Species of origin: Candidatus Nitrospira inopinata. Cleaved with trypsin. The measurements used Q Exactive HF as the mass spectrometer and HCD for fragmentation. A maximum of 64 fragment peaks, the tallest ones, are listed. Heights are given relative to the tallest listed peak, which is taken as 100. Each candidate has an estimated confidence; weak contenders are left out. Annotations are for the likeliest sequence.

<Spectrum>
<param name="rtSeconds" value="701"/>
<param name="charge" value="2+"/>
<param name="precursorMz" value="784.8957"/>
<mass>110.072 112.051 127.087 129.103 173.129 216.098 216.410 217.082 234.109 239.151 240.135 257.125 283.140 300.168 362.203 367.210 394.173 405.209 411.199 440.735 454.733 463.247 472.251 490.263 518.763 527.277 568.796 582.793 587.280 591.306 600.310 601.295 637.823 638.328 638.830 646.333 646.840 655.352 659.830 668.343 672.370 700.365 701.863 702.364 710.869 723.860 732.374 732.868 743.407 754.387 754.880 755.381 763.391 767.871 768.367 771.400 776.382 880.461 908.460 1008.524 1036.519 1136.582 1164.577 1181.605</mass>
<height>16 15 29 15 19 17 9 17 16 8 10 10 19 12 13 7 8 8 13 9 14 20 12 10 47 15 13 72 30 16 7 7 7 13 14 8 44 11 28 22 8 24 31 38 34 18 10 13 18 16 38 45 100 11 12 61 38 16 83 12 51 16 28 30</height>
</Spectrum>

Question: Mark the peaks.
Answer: 234.109 y2, 405.209 y3, 472.251 b4, 587.280 b5, 700.365 b6, 771.400 b7, 908.460 b8, 454.733 b8^2, 1036.519 b9, 518.763 b9^2, 1164.577 b10, 582.793 b10^2, 668.343 b11^2, 732.374 b12^2, 216.098 y2-18, 217.082 y2-17, 659.830 b11-17^2, 723.860 b12-17^2, 173.129 a2, 672.370 a6, 743.407 a7, 880.461 a8, 1008.524 a9, 1136.582 a10, 776.382 precursor-17^2, 257.125 internal-QQ, 300.168 internal-QK[Carbamyl], 110.072 immonium H

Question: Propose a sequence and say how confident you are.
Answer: TVDRDLAHQQK[Carbamyl]QS 90%

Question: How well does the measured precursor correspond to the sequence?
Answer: Against the calculated m/z of 784.8924, the error is +4.2 ppm.